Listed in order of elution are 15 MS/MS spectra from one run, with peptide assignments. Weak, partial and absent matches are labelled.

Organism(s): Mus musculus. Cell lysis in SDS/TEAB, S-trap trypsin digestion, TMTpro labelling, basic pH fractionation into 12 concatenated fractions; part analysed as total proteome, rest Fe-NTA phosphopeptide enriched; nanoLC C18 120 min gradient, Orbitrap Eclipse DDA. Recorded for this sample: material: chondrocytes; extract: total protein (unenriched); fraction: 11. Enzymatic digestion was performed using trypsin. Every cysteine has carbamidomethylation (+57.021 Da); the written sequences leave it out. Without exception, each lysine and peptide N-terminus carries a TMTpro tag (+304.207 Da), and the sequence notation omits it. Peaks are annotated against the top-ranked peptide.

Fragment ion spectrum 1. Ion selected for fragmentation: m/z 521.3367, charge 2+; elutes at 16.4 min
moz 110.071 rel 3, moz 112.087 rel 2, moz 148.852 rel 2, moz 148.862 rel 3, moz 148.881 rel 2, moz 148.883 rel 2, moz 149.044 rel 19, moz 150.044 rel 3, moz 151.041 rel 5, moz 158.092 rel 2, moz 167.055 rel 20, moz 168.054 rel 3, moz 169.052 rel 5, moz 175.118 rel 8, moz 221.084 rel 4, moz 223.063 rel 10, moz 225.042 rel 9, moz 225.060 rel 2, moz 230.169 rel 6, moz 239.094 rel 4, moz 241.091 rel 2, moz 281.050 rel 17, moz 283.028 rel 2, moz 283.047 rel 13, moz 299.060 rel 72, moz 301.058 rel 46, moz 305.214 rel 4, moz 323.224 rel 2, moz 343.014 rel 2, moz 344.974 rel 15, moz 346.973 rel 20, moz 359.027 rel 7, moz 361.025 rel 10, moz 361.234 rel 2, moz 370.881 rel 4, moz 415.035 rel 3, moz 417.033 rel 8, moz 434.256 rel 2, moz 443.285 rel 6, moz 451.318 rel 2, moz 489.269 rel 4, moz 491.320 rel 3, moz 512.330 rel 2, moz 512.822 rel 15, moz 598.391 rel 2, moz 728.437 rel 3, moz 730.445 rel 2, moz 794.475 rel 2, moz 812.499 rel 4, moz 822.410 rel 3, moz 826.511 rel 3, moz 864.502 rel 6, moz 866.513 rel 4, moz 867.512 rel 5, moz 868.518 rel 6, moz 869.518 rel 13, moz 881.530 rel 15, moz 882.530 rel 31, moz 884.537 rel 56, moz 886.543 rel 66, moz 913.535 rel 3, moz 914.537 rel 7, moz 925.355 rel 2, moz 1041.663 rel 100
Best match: none found
Neutral mass: 1040.659 Da

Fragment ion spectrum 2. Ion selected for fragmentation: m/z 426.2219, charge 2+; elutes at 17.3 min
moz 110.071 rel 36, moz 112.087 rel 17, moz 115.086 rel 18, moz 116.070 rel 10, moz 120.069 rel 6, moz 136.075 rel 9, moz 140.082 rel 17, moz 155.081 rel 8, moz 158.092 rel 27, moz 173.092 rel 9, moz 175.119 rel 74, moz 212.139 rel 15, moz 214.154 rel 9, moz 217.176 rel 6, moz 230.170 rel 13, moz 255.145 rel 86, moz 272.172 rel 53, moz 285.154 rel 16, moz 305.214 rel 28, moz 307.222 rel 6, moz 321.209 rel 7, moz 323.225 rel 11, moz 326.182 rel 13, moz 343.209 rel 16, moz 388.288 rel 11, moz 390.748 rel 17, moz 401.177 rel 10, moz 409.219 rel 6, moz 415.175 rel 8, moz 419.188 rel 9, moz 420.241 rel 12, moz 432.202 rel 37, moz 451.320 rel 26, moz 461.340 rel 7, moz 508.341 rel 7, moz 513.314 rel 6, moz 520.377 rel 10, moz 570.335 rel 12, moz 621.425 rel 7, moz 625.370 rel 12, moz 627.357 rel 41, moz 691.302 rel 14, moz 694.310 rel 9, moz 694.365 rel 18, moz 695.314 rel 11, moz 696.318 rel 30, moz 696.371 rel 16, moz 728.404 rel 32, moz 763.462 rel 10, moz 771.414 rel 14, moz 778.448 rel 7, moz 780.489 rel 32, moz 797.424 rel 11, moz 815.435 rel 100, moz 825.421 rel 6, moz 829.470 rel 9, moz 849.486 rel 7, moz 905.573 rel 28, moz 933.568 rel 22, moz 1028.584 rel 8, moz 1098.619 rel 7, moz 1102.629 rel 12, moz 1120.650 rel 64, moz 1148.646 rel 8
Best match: unknown
Neutral mass: 850.429 Da

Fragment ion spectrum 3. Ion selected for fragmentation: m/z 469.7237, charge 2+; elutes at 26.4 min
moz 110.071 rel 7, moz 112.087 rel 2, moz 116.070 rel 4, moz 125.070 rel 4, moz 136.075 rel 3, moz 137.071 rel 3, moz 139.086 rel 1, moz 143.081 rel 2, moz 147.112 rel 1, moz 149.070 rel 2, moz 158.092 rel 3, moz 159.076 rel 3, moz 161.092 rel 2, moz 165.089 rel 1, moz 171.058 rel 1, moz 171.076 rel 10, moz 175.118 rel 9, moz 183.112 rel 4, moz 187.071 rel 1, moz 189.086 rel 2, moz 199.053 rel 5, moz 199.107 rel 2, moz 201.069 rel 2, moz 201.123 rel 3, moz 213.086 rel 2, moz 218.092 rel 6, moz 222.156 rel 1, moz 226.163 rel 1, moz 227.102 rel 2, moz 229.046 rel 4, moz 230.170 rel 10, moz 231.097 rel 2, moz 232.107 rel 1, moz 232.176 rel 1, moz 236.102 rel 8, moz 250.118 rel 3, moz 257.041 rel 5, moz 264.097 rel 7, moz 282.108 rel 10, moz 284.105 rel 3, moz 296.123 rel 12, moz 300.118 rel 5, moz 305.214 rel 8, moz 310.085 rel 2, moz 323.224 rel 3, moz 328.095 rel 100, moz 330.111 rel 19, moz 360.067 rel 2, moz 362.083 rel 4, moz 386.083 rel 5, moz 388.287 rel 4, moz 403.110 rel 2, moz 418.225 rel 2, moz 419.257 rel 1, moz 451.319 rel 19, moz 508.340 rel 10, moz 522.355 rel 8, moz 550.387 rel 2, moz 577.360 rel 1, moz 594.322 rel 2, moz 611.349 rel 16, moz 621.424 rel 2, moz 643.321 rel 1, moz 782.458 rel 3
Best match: no confident match
Neutral mass: 937.433 Da

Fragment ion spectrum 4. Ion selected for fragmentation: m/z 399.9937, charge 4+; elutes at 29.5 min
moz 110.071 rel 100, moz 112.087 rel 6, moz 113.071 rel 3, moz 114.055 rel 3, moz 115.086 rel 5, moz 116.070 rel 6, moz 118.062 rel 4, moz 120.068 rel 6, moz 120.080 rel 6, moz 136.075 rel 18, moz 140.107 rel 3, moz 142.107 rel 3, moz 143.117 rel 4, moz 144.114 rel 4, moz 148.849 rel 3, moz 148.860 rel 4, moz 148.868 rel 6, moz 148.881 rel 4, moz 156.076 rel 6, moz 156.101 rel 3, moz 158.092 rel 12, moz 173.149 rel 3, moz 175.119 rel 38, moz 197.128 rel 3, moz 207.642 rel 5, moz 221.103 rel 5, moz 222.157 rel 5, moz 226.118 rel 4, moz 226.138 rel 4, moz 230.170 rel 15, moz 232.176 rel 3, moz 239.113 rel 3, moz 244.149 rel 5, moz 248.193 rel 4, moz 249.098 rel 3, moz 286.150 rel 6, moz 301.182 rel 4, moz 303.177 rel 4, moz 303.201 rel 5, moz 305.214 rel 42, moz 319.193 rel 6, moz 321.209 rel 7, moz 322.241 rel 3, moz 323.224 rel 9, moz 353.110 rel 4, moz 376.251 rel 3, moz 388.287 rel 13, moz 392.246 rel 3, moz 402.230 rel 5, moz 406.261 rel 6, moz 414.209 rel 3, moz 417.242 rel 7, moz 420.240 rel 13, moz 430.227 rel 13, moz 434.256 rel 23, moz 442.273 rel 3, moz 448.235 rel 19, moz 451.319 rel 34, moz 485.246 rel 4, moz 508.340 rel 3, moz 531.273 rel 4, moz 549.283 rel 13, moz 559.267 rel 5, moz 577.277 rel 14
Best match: not identified
Neutral mass: 1595.946 Da

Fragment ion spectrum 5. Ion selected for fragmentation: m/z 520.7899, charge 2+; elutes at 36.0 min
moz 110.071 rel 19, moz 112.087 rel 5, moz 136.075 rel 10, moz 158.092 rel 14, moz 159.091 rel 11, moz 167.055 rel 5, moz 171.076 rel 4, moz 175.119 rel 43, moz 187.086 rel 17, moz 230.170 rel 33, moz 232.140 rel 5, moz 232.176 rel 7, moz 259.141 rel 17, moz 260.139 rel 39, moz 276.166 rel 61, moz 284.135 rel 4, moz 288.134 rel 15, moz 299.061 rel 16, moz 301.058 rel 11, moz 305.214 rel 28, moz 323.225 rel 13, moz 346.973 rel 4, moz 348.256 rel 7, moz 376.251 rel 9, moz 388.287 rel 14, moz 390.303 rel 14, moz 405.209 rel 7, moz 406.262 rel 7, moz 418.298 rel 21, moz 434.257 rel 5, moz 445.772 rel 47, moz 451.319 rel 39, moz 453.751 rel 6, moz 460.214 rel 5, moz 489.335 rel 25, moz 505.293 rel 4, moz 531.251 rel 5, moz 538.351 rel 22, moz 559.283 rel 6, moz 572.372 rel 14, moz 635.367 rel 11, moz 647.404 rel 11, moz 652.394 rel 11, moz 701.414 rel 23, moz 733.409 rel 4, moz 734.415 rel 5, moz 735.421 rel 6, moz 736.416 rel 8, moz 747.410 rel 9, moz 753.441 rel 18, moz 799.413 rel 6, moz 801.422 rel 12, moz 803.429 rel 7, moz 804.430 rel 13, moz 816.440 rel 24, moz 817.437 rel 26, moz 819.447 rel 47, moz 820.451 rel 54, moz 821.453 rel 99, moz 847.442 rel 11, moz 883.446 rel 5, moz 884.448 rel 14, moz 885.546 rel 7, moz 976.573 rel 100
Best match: unidentified
Neutral mass: 1039.565 Da

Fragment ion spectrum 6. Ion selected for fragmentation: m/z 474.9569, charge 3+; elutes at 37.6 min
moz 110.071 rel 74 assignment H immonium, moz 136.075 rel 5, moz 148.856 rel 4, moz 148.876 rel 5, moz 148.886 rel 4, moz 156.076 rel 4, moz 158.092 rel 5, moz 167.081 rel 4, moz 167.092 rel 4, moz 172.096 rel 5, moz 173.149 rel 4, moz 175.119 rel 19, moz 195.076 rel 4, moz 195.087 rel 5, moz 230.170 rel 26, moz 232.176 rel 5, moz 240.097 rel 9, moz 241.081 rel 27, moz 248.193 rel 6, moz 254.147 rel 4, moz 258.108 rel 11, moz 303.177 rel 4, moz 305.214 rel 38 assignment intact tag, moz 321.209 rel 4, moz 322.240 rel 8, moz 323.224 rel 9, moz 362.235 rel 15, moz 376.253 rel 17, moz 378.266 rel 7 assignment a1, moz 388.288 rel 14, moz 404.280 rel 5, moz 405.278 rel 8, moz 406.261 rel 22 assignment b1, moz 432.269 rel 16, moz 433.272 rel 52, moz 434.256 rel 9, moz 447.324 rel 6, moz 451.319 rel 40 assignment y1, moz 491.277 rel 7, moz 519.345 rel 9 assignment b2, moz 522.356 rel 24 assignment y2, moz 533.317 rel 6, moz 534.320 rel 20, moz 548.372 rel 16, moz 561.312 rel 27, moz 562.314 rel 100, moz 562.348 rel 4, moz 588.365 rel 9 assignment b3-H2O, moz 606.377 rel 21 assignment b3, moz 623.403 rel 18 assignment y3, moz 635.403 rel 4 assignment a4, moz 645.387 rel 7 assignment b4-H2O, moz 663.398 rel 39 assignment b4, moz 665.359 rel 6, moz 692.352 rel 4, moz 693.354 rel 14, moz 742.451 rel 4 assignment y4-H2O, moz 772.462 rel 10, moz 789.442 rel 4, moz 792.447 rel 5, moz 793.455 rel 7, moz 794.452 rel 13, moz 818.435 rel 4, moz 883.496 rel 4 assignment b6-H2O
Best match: TLSGHTAK
Assignment confidence: fairly confident, 95%
Chemical formula: C50[13C]14H109N13[15N]4O18 | Species: Mus musculus | Neutral mass: 1421.849 Da

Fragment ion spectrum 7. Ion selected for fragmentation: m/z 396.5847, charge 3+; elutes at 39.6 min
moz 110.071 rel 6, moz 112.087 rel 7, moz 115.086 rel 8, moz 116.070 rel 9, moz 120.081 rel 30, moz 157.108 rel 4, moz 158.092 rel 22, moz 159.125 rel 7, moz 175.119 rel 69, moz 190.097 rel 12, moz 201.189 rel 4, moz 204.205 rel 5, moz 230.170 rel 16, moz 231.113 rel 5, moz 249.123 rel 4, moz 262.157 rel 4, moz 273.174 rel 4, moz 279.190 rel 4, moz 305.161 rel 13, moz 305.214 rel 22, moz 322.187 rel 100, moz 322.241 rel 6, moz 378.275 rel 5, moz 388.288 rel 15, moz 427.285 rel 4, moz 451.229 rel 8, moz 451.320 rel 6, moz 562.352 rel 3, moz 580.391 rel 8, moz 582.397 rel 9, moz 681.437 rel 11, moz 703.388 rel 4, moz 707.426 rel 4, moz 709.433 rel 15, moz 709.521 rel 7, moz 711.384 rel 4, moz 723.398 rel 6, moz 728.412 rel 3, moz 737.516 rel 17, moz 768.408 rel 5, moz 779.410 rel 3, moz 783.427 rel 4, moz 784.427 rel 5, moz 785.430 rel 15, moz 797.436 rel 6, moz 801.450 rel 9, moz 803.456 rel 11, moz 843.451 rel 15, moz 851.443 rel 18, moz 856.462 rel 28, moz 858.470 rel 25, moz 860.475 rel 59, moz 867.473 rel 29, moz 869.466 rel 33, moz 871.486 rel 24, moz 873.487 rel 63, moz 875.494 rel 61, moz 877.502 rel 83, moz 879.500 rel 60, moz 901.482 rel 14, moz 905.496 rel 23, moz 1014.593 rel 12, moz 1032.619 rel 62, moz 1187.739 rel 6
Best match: no peptide assigned
Neutral mass: 1186.732 Da

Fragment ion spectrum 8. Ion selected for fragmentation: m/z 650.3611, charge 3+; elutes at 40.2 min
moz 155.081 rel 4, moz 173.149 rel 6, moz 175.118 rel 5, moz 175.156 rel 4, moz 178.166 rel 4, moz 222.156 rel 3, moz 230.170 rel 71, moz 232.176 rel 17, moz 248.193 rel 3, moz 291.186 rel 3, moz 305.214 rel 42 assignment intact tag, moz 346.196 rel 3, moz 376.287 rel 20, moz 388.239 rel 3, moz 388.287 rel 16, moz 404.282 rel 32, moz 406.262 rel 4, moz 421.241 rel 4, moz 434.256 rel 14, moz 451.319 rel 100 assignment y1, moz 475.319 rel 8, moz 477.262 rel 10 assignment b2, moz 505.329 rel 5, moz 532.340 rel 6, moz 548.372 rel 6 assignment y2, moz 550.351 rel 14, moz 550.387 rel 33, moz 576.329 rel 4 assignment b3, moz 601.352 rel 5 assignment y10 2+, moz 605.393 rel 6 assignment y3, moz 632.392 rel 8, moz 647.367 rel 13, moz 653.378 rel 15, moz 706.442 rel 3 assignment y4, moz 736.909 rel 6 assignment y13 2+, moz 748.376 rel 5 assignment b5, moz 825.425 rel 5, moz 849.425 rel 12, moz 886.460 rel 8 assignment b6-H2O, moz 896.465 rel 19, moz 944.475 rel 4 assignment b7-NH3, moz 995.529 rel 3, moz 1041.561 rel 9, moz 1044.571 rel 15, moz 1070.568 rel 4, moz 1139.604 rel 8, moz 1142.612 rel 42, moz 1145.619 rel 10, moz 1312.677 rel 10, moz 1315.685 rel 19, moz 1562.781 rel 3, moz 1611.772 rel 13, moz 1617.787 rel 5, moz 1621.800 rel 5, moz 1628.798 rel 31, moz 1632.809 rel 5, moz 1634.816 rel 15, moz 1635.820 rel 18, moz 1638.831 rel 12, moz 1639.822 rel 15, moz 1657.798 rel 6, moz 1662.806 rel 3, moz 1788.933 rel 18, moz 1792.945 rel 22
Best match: GDVGDRGPGGATGPK
Assignment confidence: confident, 98%
Chemical formula: C70[13C]14H139N21[15N]4O27 | Species: Mus musculus | Neutral mass: 1948.061 Da

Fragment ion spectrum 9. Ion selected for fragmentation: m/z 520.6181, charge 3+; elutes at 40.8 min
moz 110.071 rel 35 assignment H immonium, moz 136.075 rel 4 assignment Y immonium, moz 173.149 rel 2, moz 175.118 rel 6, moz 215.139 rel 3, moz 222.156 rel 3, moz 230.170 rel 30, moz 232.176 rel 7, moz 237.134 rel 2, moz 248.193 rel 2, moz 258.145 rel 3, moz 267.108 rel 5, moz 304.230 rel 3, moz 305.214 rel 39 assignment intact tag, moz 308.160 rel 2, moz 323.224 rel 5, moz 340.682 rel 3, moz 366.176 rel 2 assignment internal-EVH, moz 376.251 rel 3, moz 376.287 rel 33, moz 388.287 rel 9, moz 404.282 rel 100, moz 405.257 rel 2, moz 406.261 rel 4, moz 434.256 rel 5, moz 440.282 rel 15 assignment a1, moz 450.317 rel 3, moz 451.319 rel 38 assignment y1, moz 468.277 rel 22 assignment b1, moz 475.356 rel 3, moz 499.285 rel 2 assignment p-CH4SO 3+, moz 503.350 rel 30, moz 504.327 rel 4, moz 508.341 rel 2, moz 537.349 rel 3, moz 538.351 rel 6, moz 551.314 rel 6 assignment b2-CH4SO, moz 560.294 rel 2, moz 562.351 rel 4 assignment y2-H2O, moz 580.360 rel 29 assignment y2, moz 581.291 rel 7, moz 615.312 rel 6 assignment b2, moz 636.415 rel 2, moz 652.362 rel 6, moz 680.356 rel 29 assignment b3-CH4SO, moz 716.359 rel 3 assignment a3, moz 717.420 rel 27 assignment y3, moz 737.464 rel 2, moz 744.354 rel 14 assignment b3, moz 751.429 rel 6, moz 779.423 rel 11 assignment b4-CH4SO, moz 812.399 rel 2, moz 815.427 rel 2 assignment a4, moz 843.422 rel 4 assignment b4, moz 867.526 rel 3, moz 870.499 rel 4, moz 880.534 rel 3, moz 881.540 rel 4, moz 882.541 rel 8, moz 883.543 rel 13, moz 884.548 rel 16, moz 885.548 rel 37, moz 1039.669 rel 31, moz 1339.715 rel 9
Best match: YM(+15.99)EVHEK
Assignment confidence: fairly confident, 90%
Chemical formula: C57[13C]14H112N12[15N]4O20S | Species: Mus musculus | Neutral mass: 1558.832 Da

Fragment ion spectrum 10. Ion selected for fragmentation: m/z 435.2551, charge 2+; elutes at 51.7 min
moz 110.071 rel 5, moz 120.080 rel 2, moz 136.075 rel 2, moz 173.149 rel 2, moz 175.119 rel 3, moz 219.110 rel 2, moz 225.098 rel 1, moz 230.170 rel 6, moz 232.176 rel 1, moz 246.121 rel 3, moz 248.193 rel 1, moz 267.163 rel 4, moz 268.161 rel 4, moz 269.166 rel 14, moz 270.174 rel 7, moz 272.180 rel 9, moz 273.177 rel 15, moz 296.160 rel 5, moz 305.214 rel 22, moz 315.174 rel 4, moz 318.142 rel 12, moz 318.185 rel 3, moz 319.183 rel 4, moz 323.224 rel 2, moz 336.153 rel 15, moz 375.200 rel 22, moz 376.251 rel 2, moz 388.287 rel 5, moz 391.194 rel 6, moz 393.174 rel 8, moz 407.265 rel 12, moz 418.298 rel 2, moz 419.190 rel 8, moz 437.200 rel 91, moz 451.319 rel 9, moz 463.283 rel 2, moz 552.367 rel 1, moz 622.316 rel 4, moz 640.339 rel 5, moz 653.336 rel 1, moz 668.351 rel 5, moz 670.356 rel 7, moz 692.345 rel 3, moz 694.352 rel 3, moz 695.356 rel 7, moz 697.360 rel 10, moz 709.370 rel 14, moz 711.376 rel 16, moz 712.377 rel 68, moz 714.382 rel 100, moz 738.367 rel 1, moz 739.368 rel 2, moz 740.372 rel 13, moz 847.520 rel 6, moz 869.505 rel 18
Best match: no reliable match
Neutral mass: 868.496 Da

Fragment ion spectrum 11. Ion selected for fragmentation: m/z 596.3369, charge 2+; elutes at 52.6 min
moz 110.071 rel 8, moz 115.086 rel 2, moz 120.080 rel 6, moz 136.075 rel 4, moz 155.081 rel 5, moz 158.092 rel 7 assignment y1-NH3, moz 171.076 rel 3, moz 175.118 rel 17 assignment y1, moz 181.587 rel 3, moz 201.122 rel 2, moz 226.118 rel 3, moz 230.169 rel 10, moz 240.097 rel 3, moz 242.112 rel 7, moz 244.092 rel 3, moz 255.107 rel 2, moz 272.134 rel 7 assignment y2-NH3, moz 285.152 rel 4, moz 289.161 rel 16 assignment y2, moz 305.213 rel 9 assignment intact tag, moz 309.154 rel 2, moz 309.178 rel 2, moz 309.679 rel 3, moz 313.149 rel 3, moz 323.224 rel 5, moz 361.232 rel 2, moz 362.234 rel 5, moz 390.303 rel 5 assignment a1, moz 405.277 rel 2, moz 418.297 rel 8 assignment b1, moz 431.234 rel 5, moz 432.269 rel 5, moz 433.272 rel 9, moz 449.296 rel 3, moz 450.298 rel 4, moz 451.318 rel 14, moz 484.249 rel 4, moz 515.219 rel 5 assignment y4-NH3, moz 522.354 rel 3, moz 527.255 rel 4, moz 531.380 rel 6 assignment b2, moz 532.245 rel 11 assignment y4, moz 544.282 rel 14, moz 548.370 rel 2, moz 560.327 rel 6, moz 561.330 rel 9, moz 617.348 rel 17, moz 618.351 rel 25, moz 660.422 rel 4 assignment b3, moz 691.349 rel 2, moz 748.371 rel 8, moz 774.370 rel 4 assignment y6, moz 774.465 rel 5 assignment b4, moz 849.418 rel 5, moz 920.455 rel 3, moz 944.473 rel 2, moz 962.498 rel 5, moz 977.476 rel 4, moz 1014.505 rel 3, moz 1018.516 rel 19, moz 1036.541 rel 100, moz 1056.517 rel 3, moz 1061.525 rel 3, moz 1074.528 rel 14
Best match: LLENENR
Assignment confidence: fairly confident, 90%
Chemical formula: C44[13C]7H87N13[15N]2O17 | Species: Mus musculus | Neutral mass: 1190.659 Da

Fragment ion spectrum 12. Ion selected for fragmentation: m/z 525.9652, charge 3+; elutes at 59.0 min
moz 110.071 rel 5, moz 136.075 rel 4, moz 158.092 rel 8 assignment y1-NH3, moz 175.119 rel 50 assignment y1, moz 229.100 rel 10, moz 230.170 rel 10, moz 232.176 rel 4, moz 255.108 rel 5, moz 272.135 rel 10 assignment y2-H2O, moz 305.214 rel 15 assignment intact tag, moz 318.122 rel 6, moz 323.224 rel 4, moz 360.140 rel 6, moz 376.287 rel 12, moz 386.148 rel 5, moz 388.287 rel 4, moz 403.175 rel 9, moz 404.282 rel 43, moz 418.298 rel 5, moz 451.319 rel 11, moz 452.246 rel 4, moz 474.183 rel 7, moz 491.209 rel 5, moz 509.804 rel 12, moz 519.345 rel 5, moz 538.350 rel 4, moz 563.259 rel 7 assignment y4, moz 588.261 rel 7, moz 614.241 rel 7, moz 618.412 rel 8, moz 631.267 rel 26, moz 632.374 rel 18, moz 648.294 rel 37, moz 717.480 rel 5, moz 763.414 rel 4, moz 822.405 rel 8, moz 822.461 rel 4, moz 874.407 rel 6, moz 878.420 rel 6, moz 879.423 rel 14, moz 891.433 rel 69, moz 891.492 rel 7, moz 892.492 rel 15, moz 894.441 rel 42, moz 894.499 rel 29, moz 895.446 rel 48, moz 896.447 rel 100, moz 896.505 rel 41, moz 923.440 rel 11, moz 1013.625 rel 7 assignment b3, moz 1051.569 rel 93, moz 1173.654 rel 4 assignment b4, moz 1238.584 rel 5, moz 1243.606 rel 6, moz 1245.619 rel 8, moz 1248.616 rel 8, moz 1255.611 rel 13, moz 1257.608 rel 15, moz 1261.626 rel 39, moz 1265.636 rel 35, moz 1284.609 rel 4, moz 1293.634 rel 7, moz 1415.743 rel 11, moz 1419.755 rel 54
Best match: FKECLDR
Assignment confidence: doubtful, 30%
Neutral mass: 1574.874 Da

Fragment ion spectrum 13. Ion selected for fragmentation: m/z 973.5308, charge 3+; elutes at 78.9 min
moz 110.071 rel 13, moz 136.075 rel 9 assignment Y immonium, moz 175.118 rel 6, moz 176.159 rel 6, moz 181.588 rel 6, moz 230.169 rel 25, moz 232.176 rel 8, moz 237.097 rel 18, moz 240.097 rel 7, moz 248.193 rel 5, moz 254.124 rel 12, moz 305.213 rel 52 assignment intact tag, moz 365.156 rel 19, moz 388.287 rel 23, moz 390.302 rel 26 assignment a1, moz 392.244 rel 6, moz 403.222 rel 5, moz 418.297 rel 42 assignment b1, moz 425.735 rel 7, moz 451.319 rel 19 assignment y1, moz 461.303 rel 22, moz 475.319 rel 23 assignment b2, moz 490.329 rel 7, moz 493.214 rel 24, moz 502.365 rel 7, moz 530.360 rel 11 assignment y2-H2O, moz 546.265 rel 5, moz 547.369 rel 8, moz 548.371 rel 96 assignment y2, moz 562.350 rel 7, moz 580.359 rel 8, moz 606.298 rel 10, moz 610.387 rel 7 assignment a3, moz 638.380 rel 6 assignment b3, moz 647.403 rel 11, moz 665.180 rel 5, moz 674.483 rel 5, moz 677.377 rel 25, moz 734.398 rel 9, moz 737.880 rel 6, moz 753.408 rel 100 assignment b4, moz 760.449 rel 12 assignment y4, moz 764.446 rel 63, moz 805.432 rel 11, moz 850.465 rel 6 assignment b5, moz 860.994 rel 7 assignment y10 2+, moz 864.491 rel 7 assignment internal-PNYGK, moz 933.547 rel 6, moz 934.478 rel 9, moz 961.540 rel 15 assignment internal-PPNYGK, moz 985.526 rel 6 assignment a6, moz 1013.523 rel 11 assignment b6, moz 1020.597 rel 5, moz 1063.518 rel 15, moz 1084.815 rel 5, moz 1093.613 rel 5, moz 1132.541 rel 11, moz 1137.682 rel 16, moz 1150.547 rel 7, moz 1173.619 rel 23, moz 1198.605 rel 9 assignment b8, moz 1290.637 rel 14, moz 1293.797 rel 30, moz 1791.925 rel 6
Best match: LGYDPYANPPNYGKPDPK
Assignment confidence: fairly confident, 95%
Chemical formula: C117[13C]21H207N25[15N]6O37 | Species: Mus musculus | Neutral mass: 2917.571 Da
Probably mixed in: LGSDGAEESMETLPKPSEK (3+), giving 562.35 (b3), 580.36 (y2), 677.38 (b4), 734.40 (b5), 764.45 (y4), 805.43 (b6), 934.48 (b7), 1063.52 (b8), 1150.55 (b9), 1293.80 (y6)

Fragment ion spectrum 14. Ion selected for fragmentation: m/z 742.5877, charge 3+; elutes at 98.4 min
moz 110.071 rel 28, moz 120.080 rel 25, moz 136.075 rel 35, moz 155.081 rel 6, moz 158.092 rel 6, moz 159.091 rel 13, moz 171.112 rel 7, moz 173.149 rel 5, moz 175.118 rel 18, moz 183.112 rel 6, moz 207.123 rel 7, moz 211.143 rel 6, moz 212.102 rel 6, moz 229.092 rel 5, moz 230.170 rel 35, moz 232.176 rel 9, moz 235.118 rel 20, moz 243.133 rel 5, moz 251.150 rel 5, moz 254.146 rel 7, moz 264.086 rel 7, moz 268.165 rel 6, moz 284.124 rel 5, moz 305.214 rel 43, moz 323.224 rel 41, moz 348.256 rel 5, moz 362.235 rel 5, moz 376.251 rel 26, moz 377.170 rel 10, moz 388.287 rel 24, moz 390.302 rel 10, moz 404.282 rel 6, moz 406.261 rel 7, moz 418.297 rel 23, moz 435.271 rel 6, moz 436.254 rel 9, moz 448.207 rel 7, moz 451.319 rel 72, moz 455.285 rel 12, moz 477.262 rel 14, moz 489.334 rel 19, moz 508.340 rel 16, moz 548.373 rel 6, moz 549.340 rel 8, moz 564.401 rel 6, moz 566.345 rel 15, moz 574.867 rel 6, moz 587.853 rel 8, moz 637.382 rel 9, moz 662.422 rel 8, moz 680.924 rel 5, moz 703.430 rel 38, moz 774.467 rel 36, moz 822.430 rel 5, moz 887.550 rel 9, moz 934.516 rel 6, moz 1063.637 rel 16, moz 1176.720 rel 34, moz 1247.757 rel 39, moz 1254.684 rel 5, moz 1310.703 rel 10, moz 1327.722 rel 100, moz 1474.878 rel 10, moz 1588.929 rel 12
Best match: no peptide assigned
Neutral mass: 2224.741 Da

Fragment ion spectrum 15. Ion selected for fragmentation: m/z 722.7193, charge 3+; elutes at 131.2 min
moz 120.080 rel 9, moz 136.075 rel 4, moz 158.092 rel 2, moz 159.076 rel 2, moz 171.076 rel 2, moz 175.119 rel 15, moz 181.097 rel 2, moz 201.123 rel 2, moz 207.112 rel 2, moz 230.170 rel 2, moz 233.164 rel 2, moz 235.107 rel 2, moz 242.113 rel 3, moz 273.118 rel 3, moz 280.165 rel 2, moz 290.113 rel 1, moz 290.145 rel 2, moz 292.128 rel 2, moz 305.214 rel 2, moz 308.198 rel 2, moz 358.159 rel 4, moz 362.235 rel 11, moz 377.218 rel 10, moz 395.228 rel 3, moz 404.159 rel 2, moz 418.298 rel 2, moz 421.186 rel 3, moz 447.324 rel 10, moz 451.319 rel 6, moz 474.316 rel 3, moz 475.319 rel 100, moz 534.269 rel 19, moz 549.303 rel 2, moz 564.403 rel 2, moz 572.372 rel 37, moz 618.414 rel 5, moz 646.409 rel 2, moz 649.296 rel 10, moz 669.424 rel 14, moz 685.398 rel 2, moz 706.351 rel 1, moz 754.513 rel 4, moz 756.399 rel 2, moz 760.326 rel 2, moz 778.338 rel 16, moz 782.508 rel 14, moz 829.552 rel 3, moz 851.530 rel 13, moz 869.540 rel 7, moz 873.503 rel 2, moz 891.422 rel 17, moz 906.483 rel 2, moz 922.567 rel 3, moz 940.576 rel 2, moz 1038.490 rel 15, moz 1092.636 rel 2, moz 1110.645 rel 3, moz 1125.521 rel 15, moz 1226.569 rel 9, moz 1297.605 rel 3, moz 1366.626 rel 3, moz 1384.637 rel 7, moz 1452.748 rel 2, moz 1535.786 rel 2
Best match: none found
Neutral mass: 2165.136 Da